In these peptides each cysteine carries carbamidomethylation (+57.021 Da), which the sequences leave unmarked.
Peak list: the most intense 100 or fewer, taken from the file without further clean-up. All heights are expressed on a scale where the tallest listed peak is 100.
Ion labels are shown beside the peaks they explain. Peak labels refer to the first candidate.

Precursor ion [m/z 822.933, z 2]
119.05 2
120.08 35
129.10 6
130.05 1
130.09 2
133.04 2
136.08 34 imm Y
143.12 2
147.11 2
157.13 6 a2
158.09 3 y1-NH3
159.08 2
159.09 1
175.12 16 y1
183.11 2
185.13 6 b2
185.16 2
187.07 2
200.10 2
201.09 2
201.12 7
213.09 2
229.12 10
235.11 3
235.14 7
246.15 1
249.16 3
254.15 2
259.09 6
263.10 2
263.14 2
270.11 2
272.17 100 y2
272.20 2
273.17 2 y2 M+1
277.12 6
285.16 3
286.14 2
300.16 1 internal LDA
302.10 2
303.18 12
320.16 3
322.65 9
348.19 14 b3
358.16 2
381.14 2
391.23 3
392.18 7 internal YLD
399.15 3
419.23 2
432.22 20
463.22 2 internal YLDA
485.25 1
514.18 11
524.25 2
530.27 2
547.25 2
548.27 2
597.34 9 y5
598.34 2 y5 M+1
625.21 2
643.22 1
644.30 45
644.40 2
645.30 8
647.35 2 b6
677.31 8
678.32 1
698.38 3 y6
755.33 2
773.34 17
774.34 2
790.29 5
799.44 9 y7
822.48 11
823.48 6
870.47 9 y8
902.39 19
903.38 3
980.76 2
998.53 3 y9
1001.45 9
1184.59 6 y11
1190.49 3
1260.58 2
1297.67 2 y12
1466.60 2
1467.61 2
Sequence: ALYLDAQATTPLDPR [firm]
Bond coverage: 10 of 14; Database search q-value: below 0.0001; Measured neutral mass: 1643.851 Da; Order taken from the database: A1-L2, D5-A6, P11-D13
Apparently also in the isolation window: YVGVEEPDGEDFEVEEPDEGAR (3+, m/z 823.02): b2 263.14, y3 303.18, b3 320.16, b4 419.23, y4 432.22, y5 547.25, b5 548.27, y6 644.30, b6 677.31, y7 773.34, y8 902.39, y9 1001.45, b11 1190.49, b13 1466.60

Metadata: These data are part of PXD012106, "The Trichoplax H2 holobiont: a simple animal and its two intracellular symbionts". In terms of species, the sample is from Trichoplax sp. H2. Sample conditions: material: whole animals. The digesting enzyme was trypsin. Fragmentation was carried out by HCD, with Q Exactive as the instrument.